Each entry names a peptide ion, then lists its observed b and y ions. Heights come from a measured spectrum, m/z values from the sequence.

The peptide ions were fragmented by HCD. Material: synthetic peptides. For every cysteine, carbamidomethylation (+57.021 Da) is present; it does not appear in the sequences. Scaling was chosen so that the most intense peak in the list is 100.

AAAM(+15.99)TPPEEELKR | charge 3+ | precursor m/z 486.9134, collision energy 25
143.081 27 b2+
175.119 4 y1+
208.653 1 y3++
214.119 12 b3+
303.214 1 y2+
337.695 3 y5++
361.154 6 b4+
416.298 1 y3+
450.743 12 y7++
462.202 4 b5+
499.269 100 y8++
545.341 3 y4+
549.793 72 y9++
559.254 1 b6+
623.311 28 y10++
658.829 42 y11++
674.383 5 y5+
694.348 6 y12++
803.426 3 y6+
900.479 12 y7+
997.531 13 y8+
1098.579 3 y9+

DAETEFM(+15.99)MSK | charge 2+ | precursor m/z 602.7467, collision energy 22
147.113 12 y1+
187.071 62 b2+
234.145 12 y2+
316.114 39 b3+
417.162 11 b4+
509.715 28 y8++
512.221 38 y4+
659.289 68 y5+
788.332 56 y6+
889.379 100 y7+
1018.422 36 y8+

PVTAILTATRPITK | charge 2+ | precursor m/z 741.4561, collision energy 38
147.113 11 y1+
197.128 59 b2+
248.160 13 y2+
298.176 36 b3+
369.213 72 b4+
458.297 14 y4+
482.297 20 b5+
614.398 6 y5+
715.446 15 y6+
786.483 25 y7+
887.531 74 y8+
1000.615 100 y9+
1113.699 33 y10+
1184.736 30 y11+
1285.784 57 y12+
1384.852 4 y13+

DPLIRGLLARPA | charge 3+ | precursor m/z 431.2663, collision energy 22
187.108 1 y2+
207.627 1 y4++
213.087 11 b2+
264.169 4 y5++
298.182 3 b5++
326.171 7 b3+
326.692 1 b6++
343.209 1 y3+
383.235 5 b7++
414.246 17 y4+
427.272 14 y8++
439.255 1 b4+
439.777 3 b8++
483.814 62 y9++
527.330 16 y5+
540.356 100 y10++
588.882 9 y11++
652.378 2 b6+
697.436 2 y7+
765.462 5 b7+

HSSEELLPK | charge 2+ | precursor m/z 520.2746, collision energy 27
147.113 6 y1+
225.098 21 b2+
244.166 100 y2+
357.250 6 y3+
441.173 3 b4+
470.334 4 y4+
570.215 9 b5+
599.376 2 y5+
683.299 29 b6+
728.419 2 y6+
796.384 60 b7+
815.451 21 y7+
902.483 32 y8+

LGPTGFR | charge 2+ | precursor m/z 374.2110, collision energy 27
171.113 15 b2+
175.119 3 y1+
240.632 1 y4++
268.166 1 b3+
289.158 100 y5++
317.669 5 y6++
322.187 2 y2+
379.209 26 y3+
480.257 47 y4+
573.303 1 b6+
577.309 36 y5+
634.331 71 y6+

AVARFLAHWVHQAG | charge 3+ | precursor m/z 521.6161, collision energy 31
147.076 22 y2+
171.113 30 b2+
242.150 22 b3+
275.135 13 y3+
412.194 17 y4+
417.704 15 y7++
433.753 31 b8++
526.793 32 b9++
576.327 29 b10++
644.857 100 b11++
708.886 12 b12++
729.441 60 b7+
866.500 17 b8+
1151.647 11 b10+

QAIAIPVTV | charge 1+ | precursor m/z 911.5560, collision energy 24
200.103 2 b2+
219.134 3 y2+
313.187 10 b3+
318.202 1 y3+
384.224 72 b4+
415.255 97 y4+
497.308 100 b5+
528.339 9 y5+
594.361 3 b6+
599.376 4 y6+
693.429 8 b7+
712.460 2 y7+
783.497 1 y8+
794.477 7 b8+

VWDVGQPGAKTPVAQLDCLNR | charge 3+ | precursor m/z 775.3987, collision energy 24
175.119 3 y1+
286.155 30 b2+
289.162 1 y2+
395.697 2 y6++
401.182 40 b3+
402.246 1 y3+
459.727 3 y7++
495.245 2 y8++
500.250 10 b4+
557.272 5 b5+
562.277 7 y4+
570.296 3 b11++
593.306 11 y10++
643.830 3 y11++
677.304 15 y5+
685.330 20 b6+
703.875 3 b14++
707.877 4 y12++
743.396 6 y13++
767.904 6 b15++
771.906 4 y14++
782.383 2 b7+
790.388 12 y6+
820.433 100 y15++
824.446 2 b16++
881.960 1 b17++
884.462 6 y16++
910.442 2 b9+
912.973 50 y17++
918.446 9 y7+
962.507 19 y18++
989.483 13 y8+
1020.021 63 y19++
1088.552 2 y9+
1113.060 6 y20++
1139.584 4 b11+
1185.604 15 y10+
1286.652 4 y11+
1335.706 2 b13+
1406.743 1 b14+
1414.747 1 y12+

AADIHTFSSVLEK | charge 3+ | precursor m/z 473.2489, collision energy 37
143.081 72 b2+
147.113 100 y1+
258.108 13 b3+
276.155 67 y2+
305.153 3 b6++
389.239 68 y3+
422.203 4 b8++
488.308 16 y4+
508.251 4 b5+
524.277 47 y9++
575.340 20 y5+
580.819 3 y10++
609.299 5 b6+
638.333 7 y11++
662.372 34 y6+
673.851 8 y12++
809.440 54 y7+
843.400 4 b8+
910.488 78 y8+
1047.547 16 y9+

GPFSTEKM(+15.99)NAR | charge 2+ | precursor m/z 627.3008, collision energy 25
155.081 59 b2+
175.119 21 y1+
246.156 7 y2+
302.150 38 b3+
360.199 18 y3+
389.182 21 b4+
433.213 5 y7++
476.729 100 y8++
490.230 7 b5+
507.234 30 y4+
550.264 46 y9++
598.790 41 y10++
619.272 44 b6+
635.329 79 y5+
747.367 8 b7+
764.372 55 y6+
865.420 64 y7+
952.452 88 y8+
1099.520 43 y9+

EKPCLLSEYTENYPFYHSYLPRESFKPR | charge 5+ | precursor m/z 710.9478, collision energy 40
175.119 81 y1+
255.141 24 y6+++
258.145 20 b2+
272.172 29 y2+
400.267 7 y3+
506.272 17 y12+++
508.785 14 y8++
565.327 15 y9++
628.312 9 b5+
634.367 10 y5+
642.000 17 y15+++
646.859 16 y10++
690.375 58 y11++
741.396 13 b6+
758.905 61 y12++
763.410 14 y6+
828.428 8 b7+
840.436 45 y13++
913.970 32 y14++
962.497 100 y15++
1044.029 11 y16++

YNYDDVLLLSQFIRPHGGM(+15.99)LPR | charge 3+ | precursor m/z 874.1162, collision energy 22
278.114 44 b2+
441.177 4 b3+
518.777 28 y9++
556.204 5 b4+
575.319 6 y10++
648.853 15 y11++
671.231 6 b5+
712.883 25 y12++
756.399 88 y13++
770.299 17 b6+
812.941 73 y14++
869.483 98 y15++
870.951 13 b14++
880.446 13 y8+
883.383 18 b7+
926.025 100 y16++
975.559 21 y17++
996.467 15 b8+
1033.072 31 y18++
1090.586 51 y19++
1109.551 16 b9+
1172.118 100 y20++

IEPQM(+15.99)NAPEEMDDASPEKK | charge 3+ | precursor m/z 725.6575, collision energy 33
147.113 28 y1+
243.134 92 b2+
275.208 47 y2+
445.217 11 y8++
501.303 93 y4+
510.737 17 y9++
588.335 59 y5+
659.372 58 y6+
688.306 35 y12++
774.399 38 y7+
800.361 15 b7+
854.364 30 y15++
889.426 100 y8+
966.919 54 y17++
1020.467 32 y9+
1149.509 19 y10+
1375.605 41 y12+